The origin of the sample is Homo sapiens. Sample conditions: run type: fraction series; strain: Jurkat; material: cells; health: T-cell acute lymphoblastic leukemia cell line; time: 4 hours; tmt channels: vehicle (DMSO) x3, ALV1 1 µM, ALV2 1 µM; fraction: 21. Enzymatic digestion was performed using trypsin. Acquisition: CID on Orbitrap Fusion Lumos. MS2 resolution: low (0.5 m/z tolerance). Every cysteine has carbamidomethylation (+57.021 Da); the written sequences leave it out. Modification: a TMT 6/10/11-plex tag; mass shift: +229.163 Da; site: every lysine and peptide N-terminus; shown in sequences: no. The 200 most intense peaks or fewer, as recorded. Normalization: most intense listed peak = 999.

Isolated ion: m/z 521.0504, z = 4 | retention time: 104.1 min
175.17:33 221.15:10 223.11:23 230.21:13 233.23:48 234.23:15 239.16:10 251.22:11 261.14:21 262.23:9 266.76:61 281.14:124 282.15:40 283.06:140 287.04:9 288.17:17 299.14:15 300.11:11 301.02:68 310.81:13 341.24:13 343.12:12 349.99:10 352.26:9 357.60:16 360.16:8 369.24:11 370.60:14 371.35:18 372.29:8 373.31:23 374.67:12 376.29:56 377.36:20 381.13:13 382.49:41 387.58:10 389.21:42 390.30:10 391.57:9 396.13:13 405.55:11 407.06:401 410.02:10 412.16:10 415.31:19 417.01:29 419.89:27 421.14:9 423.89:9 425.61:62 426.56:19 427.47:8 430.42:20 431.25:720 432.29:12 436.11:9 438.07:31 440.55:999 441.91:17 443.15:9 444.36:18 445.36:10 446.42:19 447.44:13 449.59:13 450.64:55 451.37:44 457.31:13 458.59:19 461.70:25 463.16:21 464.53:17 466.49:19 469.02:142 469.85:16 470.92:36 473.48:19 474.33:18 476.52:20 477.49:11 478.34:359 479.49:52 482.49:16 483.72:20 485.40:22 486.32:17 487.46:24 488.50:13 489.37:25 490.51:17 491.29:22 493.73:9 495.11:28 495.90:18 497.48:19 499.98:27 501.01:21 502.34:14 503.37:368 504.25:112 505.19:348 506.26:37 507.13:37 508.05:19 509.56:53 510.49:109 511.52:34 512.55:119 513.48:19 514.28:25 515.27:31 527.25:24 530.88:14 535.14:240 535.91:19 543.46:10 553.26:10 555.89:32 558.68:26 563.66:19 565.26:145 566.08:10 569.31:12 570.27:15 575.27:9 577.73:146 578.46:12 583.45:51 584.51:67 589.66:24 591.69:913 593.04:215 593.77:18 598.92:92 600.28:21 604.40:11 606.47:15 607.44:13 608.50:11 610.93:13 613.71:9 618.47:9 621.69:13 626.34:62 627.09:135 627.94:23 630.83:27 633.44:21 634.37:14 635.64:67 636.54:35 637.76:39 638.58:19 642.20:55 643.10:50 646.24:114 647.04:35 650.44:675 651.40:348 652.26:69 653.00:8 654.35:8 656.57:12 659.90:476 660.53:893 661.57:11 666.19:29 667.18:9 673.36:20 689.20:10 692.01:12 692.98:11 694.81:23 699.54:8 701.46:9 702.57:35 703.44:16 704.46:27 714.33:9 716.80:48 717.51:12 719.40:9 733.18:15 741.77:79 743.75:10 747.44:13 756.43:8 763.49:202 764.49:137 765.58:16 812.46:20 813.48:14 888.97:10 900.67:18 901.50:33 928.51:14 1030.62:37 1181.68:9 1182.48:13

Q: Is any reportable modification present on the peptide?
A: Nope.

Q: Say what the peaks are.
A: 175.17 y(1), 389.21 y(3), 390.30 y(3) iso1, 407.06 b(5)^2+, 440.55 b(9)^3+, 478.34 b(10)^3+, 503.37 y(4), 504.25 y(4) iso1, 535.14 b(7)^2+, 565.26 b(12)^3+, 591.69 b(8)^2+, 598.92 b(13)^3+, 635.64 y(10)^2+, 650.44 y(5), 651.40 y(5) iso1, 659.90 b(9)^2+, 763.49 y(6)

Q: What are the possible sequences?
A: TLRPDQQLHIFNTLR, confident, 99%

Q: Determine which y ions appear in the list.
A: y1, y3, y4, y5, y6 and y10.

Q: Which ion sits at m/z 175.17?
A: Ion: y(1). m/z: 175.17. Corresponds to the last residue (R), charge 1+.

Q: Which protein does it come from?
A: Phosphatidate cytidylyltransferase 2 (CDS2, O95674), residues 415 to 429.

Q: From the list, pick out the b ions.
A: b5, b7, b8, b9, b10, b12 and b13.